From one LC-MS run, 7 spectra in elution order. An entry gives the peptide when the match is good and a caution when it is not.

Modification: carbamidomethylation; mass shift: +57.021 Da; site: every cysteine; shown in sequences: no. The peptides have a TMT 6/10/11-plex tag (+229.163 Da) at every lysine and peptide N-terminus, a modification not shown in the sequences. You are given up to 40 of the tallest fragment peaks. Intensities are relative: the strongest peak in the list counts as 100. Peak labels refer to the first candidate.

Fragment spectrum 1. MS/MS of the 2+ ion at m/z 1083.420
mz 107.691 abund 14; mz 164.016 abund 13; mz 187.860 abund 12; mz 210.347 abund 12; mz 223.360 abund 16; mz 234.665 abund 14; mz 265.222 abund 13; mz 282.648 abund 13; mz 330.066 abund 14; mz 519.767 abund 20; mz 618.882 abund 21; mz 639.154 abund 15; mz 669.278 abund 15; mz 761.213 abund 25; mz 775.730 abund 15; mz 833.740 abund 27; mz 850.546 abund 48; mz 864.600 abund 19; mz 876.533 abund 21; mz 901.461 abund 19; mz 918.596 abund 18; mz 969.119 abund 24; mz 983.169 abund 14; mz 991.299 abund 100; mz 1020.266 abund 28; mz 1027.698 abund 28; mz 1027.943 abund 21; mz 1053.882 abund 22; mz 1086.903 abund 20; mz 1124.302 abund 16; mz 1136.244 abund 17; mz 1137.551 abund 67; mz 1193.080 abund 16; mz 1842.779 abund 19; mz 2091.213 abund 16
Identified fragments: no ion series assigned
Candidate: unknown

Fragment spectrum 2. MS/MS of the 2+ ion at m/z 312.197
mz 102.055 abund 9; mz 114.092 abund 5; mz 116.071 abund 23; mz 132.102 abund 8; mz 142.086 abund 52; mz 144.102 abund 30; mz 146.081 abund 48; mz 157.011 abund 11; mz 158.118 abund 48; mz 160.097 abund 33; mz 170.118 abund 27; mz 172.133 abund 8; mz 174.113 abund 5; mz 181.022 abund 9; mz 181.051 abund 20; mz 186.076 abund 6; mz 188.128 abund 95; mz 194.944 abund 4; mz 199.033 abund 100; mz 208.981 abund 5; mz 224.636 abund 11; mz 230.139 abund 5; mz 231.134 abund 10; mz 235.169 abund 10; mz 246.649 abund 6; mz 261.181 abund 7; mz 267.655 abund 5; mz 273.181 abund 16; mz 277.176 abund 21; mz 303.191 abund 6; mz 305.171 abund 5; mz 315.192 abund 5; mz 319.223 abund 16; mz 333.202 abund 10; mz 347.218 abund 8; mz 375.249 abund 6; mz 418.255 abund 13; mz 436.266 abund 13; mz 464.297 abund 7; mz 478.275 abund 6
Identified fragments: no ion series assigned
Candidate: no confident match

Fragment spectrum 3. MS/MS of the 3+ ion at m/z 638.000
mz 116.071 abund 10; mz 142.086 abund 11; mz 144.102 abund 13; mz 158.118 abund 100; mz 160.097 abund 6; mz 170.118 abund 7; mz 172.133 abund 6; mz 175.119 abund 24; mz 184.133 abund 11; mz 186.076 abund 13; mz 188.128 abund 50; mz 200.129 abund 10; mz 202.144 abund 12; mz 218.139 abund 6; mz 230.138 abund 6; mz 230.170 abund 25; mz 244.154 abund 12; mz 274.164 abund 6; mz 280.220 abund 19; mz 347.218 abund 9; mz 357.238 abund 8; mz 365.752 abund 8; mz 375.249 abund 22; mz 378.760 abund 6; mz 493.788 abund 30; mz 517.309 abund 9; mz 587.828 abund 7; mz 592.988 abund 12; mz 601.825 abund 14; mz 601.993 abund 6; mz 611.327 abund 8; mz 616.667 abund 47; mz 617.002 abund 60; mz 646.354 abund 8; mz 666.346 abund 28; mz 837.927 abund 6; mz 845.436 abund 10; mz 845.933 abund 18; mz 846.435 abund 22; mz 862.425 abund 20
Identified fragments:
m/z 175.119: y(1)
m/z 230.170: cleaved tag
m/z 517.309: y(4)
m/z 616.667: prec-CH4SO³⁺
m/z 617.002: prec-CH4SO³⁺ iso1
m/z 646.354: y(5)
m/z 862.425: y(7)
Candidate: KM[+15.9949]NSDSEELTQR, 80%; else another sequence or form, 20%

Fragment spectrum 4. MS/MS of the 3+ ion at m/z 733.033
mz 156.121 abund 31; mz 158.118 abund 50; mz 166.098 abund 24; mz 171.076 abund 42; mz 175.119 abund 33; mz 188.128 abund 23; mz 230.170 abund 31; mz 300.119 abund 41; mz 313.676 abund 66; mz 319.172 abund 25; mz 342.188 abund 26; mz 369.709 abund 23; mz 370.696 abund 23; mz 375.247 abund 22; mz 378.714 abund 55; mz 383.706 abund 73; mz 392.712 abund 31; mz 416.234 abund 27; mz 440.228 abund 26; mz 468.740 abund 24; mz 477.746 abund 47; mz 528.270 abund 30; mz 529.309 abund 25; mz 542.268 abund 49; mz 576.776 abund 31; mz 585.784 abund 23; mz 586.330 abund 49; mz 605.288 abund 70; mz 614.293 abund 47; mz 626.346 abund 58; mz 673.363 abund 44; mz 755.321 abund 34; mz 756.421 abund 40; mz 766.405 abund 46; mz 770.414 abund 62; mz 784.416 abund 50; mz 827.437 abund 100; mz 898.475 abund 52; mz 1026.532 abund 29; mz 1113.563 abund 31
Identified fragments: no ion series assigned
Candidate: not identified

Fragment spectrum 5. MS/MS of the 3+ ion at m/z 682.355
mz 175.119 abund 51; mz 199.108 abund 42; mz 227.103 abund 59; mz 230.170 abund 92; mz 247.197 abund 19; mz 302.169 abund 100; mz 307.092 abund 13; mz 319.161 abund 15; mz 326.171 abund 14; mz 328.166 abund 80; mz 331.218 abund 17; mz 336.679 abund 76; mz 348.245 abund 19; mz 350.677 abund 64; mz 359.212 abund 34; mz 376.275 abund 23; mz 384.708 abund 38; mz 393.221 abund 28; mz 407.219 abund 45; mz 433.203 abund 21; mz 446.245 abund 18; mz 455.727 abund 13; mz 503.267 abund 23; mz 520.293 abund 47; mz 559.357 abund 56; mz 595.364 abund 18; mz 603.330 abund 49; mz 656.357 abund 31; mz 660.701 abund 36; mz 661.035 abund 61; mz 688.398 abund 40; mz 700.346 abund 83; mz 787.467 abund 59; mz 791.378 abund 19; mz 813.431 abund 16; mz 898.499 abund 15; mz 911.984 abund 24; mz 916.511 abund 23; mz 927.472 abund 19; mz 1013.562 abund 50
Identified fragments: no ion series assigned
Candidate: none found

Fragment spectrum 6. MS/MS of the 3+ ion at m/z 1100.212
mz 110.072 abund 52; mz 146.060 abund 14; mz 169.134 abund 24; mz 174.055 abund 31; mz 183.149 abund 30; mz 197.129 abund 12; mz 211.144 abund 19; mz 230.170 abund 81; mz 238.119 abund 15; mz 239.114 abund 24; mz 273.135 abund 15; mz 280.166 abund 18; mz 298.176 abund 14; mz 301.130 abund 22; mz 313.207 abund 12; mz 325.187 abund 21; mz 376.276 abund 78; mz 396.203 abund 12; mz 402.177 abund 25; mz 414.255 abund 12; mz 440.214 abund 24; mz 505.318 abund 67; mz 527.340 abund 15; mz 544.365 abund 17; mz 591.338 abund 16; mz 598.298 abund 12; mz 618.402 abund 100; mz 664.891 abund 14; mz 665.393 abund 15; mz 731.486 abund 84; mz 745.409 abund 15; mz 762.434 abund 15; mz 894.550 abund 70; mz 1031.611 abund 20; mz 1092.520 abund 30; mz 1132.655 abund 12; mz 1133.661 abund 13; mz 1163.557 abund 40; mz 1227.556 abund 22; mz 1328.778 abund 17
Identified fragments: no ion series assigned
Candidate: unidentified

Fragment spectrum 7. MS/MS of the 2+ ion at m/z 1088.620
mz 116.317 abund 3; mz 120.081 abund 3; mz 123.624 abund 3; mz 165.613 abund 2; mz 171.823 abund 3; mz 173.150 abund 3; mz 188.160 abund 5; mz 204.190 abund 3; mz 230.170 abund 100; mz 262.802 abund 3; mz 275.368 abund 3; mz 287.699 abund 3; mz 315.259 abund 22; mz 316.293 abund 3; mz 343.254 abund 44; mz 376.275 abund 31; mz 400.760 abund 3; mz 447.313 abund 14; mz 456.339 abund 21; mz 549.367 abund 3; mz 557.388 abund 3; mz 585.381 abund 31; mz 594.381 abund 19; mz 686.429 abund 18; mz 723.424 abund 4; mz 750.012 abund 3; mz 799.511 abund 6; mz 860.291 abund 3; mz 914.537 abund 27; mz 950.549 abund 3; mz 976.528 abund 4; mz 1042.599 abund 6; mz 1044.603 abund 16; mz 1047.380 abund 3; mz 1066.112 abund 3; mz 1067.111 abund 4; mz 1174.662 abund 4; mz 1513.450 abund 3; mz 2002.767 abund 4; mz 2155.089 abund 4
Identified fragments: no ion series assigned
Candidate: unidentified

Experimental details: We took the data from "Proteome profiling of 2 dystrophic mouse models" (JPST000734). The sample analysed here came from Mus musculus. Proteins were cut into peptides with trypsin. Instrument used: Q Exactive. Fragmentation used: HCD.